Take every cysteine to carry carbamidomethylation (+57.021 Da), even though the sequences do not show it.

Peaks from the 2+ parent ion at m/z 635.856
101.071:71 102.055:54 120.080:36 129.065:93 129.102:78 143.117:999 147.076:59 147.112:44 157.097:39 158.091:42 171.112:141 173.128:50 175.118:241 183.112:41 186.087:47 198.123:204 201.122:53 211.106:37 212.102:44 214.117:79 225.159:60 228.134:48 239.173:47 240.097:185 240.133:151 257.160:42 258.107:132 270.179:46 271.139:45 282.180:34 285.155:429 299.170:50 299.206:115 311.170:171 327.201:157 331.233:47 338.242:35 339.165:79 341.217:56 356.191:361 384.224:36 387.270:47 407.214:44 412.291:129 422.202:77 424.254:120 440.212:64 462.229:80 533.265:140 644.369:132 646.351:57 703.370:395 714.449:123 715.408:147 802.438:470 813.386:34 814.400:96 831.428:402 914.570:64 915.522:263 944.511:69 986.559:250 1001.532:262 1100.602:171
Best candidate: LGVGIQGLASAER
Estimated confidence: almost certain, 99%
Not ruled out: none in contention
PTMs: none | Chemical formula: C54H95N17O18 | Cleavages seen: 9 of 12 | Precursor neutral mass: 1269.697 Da | Stretches of unproven order: L1-G2, S10-E12
Fragment ions:
101.071 71 Q immonium
102.055 54 E immonium
120.080 36 ?
129.065 93 ?
129.102 78 ?
143.117 999 a2
147.076 59 ?
147.112 44 ?
157.097 39 ?
158.091 42 y1-NH3
171.112 141 b2
173.128 50 ?
175.118 241 y1
183.112 41 ?
186.087 47 ?
198.123 204 ?
201.122 53 ?
211.106 37 ?
212.102 44 ?
214.117 79 int. GVG
225.159 60 ?
228.134 48 ?
239.173 47 ?
240.097 185 ?
240.133 151 ?
257.160 42 ?
258.107 132 ?
270.179 46 b3
271.139 45 ?
282.180 34 ?
285.155 429 ?
299.170 50 int. GIQ
299.206 115 a4
311.170 171 ?
327.201 157 b4
331.233 47 ?
338.242 35 ?
339.165 79 ?
341.217 56 ?
356.191 361 int. GIQG
384.224 36 ?
387.270 47 ?
407.214 44 y8-H2O++
412.291 129 ?
422.202 77 ?
424.254 120 ?
440.212 64 ?
462.229 80 y4
533.265 140 y5
644.369 132 ?
646.351 57 y6
703.370 395 y7
714.449 123 ?
715.408 147 ?
802.438 470 ?
813.386 34 ?
814.400 96 y8-NH3
831.428 402 y8
914.570 64 ?
915.522 263 ?
944.511 69 y9
986.559 250 ?
1001.532 262 y10
1100.602 171 y11

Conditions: Protein cleavage by trypsin. Precursors were fragmented using HCD; instrument: Q Exactive HF.